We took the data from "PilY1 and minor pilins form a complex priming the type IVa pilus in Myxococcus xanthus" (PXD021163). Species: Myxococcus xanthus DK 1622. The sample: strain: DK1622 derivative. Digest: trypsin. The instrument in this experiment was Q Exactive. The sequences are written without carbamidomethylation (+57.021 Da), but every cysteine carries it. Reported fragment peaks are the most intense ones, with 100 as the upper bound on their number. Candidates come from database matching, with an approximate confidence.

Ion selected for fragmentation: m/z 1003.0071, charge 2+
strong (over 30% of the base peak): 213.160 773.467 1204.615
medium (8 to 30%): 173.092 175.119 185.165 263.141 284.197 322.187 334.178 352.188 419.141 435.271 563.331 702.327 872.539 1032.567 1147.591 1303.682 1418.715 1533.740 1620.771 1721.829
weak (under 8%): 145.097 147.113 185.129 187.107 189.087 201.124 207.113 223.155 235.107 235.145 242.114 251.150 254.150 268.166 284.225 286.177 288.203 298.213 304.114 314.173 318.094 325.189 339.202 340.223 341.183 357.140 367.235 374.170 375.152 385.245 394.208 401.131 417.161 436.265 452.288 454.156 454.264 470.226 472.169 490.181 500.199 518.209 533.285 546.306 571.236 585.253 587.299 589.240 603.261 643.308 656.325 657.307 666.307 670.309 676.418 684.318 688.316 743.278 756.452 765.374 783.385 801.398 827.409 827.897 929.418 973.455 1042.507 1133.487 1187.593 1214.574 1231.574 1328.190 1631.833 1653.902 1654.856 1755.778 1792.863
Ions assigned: 175.119 (y1) | 322.187 (y2) | 435.271 (y3) | 563.331 (y4) | 676.418 (y5) | 773.467 (y6) | 872.539 (y7) | 1032.567 (y8) | 1147.591 (y9) | 1204.615 (y10) | 1303.682 (y11) | 1418.715 (y12) | 1533.740 (y13) | 1620.771 (y14) | 1721.829 (y15) | 1792.863 (y16) | 213.160 (b2) | 284.197 (b3) | 385.245 (b4) | 587.299 (b6) | 702.327 (b7) | 801.398 (b8) | 973.455 (b10) | 1133.487 (b11) | 546.306 (y4-17) | 1187.593 (y10-17) | 367.235 (b4-18) | 454.264 (b5-18) | 684.318 (b7-18) | 783.385 (b8-18) | 185.165 (a2) | 145.097 (int AT-28) | 173.092 (int AT) | 185.129 (int LA) | 189.087 (int TS) | 268.166 (int LAT-18) | 286.177 (int LAT) | 304.114 (int TSD) | 318.094 (int SDD) | 339.202 (int PLQ) | 375.152 (int ATSD) | 417.161 (int SDDV) | 419.141 (int TSDD) | 452.288 (int PLQL)
Candidate: VLATSDDVGDCVPLQLFR
ID confidence: 99%
Modifications: only the fixed ones
Molecular formula: C87H141N23O29S
Calculated mass: 2003.9986 Da
Precursor mass error: +0.5 ppm
Bond coverage: 16 of 17
Source protein: Uncharacterized protein (MXAN_5488, Q1D142)
Residues: 499-516